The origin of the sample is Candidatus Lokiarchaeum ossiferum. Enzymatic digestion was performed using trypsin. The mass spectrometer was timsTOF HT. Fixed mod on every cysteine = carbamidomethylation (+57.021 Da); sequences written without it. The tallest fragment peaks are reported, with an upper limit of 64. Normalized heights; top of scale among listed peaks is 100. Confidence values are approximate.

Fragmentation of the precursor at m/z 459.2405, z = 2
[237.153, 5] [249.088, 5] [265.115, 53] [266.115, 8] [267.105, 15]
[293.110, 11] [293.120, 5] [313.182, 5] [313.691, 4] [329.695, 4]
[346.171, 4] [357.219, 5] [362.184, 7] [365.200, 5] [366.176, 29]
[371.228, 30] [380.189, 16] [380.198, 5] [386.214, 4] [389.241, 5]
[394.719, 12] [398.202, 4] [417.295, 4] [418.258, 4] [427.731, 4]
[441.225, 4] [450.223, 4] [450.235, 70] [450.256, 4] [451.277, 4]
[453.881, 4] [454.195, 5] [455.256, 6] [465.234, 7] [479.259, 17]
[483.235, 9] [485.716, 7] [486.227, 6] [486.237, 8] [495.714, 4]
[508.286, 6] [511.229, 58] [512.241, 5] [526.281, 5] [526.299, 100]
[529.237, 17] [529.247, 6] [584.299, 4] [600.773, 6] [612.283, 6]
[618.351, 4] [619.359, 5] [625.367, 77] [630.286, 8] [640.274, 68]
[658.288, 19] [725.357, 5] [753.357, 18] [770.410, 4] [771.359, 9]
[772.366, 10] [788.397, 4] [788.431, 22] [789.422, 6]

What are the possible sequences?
{"EYVHELK": "99%"}

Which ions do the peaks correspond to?
265.115 is a2 | 293.110 is b2 | 313.182 is y5++ | 366.176 is int. VHE | 371.228 is y3-H2O | 389.241 is y3 | 394.719 is y6++ | 450.235 is parent-H2O++ | 479.259 is int. VHEL | 508.286 is y4-H2O | 511.229 is b4-H2O | 526.299 is y4 | 529.237 is b4 | 625.367 is y5 | 630.286 is a5 | 640.274 is b5-H2O | 658.288 is b5 | 753.357 is b6-H2O | 770.410 is y6-H2O | 771.359 is b6 | 788.431 is y6

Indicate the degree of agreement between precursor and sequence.
The calculated m/z comes out at 459.2400, for an error of +1.1 ppm.

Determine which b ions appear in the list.
b2, b4, b5 and b6.

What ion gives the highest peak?
The peak at m/z 526.299 is assigned to y4, which represents the last 4 residues (HELK), charge 1+.